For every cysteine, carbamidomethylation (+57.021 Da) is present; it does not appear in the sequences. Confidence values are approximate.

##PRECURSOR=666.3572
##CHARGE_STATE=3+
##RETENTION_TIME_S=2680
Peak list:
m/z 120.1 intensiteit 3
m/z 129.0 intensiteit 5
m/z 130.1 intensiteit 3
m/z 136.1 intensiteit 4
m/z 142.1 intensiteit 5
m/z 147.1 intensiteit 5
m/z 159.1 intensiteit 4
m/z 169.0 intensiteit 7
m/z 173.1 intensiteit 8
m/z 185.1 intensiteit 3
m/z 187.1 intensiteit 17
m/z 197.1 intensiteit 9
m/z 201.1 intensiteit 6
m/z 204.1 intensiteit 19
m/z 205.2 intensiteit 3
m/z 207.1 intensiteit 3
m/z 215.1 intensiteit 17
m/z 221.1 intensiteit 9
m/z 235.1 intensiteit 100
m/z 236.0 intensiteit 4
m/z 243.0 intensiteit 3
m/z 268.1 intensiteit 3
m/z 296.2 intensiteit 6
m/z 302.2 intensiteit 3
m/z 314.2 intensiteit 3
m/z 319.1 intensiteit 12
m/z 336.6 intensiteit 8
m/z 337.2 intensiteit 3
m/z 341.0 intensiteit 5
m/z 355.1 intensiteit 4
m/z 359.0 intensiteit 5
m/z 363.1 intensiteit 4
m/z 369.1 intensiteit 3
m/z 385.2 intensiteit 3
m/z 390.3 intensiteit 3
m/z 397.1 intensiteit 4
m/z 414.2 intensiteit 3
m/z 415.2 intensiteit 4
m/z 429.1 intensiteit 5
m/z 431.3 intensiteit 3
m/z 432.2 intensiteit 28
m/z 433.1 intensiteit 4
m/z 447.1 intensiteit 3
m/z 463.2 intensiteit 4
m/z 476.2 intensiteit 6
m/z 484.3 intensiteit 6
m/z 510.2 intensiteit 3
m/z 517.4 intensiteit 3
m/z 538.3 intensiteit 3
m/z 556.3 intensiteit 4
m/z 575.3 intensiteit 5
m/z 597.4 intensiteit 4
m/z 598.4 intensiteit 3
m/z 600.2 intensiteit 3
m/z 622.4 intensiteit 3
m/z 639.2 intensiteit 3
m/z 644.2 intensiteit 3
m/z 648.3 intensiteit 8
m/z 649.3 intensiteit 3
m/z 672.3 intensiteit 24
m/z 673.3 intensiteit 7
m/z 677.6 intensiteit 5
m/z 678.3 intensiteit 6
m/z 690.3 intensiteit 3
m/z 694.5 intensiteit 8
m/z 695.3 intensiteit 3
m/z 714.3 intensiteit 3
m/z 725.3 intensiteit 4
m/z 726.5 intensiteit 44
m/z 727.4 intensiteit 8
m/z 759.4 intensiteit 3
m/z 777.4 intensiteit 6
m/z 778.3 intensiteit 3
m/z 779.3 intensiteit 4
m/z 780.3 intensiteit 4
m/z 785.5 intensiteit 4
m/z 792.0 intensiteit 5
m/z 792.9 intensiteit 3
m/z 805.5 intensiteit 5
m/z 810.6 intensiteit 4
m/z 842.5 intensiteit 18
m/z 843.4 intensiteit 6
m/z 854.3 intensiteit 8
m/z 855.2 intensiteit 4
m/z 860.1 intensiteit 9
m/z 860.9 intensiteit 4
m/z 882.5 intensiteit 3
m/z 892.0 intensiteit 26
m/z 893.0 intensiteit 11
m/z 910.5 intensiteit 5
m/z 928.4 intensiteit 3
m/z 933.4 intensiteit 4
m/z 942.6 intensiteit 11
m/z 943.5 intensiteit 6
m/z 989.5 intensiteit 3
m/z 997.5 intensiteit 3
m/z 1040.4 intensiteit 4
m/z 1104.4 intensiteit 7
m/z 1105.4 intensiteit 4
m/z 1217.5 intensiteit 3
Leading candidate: LTVTMPHIDGM(+15.99)LPVISTR
How sure: very high
Close rivals: nothing close
Mods: oxidation on M11; Formula: C87H149N23O26S2; Monoisotopic mass: 1996.0486 Da; Error: +0.6 ppm; Share of listed intensity explained: 31%; Cleavages seen: 13 of 17; Protein match: FRAS1-related extracellular matrix protein 2 (FREM2, Q5SZK8); Protein's organism: Homo sapiens; Neutral mass: 1996.050 Da; Stretches of unproven order: P6-H7, G10-M11, S16-R18
Explained peaks:
187.1	a2
197.1	b2-H2O
215.1	b2
314.2	b3
363.1	y3
397.1	b4-H2O
415.2	b4
476.2	y4
575.3	y5
672.3	y6
673.3	y6+i
726.5	y13^2
785.5	y7
842.5	y15^2
892.0	y16^2
942.6	y17^2
989.5	y9
1104.4	y10
1105.4	y10+i
1217.5	y11

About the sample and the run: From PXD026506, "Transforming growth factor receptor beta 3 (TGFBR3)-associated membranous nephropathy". organism=Homo sapiens. Experimental condition: extract: protein G immunoprecipitation of immune complexes. The peptides come from proteins digested with trypsin. The mass spectrometer used for acquisition was Orbitrap Fusion Lumos. MS2 resolution: low (0.5 m/z tolerance).